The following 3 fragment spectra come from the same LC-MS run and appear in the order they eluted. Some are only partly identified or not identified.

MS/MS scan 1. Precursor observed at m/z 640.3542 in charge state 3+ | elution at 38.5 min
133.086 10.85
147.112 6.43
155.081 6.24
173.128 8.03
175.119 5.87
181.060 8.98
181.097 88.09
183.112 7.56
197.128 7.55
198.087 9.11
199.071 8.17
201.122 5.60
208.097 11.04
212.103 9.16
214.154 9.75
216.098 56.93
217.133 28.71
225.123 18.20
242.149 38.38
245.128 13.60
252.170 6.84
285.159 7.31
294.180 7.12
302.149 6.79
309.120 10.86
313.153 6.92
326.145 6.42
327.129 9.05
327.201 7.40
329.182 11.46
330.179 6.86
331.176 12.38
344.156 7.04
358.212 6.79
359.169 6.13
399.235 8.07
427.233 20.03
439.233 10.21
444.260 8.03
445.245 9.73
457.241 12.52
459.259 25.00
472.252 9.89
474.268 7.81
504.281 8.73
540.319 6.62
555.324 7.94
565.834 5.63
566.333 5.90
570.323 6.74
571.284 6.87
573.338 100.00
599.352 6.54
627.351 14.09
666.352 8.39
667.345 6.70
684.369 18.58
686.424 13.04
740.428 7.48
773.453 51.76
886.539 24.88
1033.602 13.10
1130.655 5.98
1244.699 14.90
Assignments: -
Putative peptide: no reliable match

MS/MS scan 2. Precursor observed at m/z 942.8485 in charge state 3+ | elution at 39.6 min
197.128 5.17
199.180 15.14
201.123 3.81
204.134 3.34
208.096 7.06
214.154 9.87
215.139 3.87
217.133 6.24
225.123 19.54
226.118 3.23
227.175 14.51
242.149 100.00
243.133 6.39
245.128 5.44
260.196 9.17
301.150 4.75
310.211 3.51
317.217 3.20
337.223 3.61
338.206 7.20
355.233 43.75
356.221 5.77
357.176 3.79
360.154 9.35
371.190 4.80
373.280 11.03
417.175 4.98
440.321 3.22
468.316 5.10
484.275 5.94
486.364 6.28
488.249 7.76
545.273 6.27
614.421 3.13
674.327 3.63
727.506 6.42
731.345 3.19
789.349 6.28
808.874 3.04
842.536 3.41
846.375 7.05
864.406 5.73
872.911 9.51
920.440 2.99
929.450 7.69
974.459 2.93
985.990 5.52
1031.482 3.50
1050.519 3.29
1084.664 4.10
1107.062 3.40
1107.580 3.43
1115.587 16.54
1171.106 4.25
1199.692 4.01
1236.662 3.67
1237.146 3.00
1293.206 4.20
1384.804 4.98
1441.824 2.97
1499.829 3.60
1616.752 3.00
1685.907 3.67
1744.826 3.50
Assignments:
ion	m/z
y2	260.196
y3	373.280
y4	486.364
y5	614.421
y6	727.506
y7	842.536
y9	1084.664
y10	1199.692
y12	1384.804
y13	1499.829
y14	1685.907
y18(2+)	1115.587
y20(2+)	1236.662
y21(2+)	1293.206
b2	242.149
b3	355.233
b4	468.316
b17(2+)	1050.519
b18(2+)	1107.062
b2-NH3	225.123
b3-H2O	337.223
b3-NH3	338.206
a2	214.154
a4	440.321
internal LL-CO	199.180
internal LE-CO	215.139
internal PF-CO	217.133
internal LL	227.175
internal LE	243.133
internal PF	245.128
internal DK(+57.02)	301.150
internal DLQ	357.176
internal PFD	360.154
internal QLLE	484.275
internal PFDK(+57.02)	545.273
internal PFDK(+57.02)W	731.345
internal PFDK(+57.02)WD	846.375
Putative peptide: LQLLEPFDK(+57.02)WDGKDLEDLQILIK
Certainty: 35%
Competing matches: LQLLEPFD(+57.02)KWDGKDLEDLQILIK [35%]

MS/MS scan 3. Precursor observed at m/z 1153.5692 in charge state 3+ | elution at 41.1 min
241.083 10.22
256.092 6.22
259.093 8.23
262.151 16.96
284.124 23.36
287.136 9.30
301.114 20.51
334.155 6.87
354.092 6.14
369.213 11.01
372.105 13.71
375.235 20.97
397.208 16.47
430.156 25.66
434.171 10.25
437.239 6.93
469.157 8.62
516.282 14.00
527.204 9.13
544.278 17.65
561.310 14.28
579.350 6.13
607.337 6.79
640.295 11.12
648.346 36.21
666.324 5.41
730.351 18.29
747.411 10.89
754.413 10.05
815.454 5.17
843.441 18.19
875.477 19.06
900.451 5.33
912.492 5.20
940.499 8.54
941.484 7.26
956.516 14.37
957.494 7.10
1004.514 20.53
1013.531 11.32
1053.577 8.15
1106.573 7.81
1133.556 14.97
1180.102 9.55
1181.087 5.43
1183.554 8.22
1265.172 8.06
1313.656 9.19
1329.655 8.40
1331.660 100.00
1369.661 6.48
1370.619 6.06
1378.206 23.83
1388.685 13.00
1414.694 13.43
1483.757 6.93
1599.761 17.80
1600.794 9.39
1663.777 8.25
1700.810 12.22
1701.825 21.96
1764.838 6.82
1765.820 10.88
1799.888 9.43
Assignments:
ion	m/z
y2	262.151
y3	375.235
y4	561.310
y5	648.346
y6	747.411
y7	875.477
y8	1004.514
y9	1133.556
y11	1331.660
y11(2+)	666.324
y14	1663.777
y15	1764.838
b3	301.114
b4	430.156
b5	527.204
b6	640.295
b11	1183.554
b12	1369.661
y11-H2O	1313.656
y12-CH4SO	1414.694
y16-CH4SO	1799.888
internal EE-H2O	241.083
internal EE	259.093
internal PEG	284.124
internal TGQ	287.136
internal FW	334.155
internal LPEG	397.208
internal TGQM(+15.99)	434.171
internal EPLP	437.239
internal PEGLF	544.278
internal PEGLFW	730.351
Putative peptide: (+57.02)-GGEEPLPEGLFWLLVTGQM(+15.99)PTEEQVSWLSR
Certainty: 65%
Competing matches: GGE(+57.02)EPLPEGLFWLLVTGQM(+15.99)PTEEQVSWLSR [5%]

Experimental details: Origin (species): Mus musculus. Conditions of this sample: run type: fraction series; material: brain mitochondria; genotype: Clpp knockout; extract: digitonin-solubilised mitochondrial complexes. The proteins had been digested by trypsin. The instrument was Q Exactive, and the fragmentation method was HCD.